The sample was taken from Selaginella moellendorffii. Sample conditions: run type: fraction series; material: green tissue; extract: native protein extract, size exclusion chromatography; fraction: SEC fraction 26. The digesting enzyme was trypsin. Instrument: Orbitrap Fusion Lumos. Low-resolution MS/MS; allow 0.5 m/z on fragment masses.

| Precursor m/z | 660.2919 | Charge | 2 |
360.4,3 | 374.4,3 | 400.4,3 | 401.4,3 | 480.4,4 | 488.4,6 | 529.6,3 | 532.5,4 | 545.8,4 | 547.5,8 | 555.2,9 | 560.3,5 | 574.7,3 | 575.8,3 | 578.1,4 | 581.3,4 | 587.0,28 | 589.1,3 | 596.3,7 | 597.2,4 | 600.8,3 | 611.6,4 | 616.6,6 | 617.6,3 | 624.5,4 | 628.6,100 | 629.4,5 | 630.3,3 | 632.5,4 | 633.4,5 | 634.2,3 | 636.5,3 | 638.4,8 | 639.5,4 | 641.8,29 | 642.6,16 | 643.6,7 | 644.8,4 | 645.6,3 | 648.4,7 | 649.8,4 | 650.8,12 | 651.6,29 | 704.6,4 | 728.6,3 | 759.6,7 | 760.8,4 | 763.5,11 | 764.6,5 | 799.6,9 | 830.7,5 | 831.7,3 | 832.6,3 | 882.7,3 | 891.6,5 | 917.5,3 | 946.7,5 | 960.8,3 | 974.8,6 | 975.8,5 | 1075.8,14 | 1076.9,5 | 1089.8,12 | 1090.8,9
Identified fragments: 480.4 -> y4+, 581.3 -> y5+, 799.6 -> y7+, 1075.8 -> y9+, 587.0 -> y10++, 651.6 -> precursor-H2O++, 1076.9 -> y9+ 13C
Shortlist:
#1 FPEM[+15.9949]AM[+15.9949]TYAAR (almost certain)
Modified residues: oxidation on M4 and oxidation on M6; Precursor error: +0.5 ppm; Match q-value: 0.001; Observed mass: 1318.569 Da; Residues whose order the peaks leave open: E3-M4, A5-M6, Y8-R11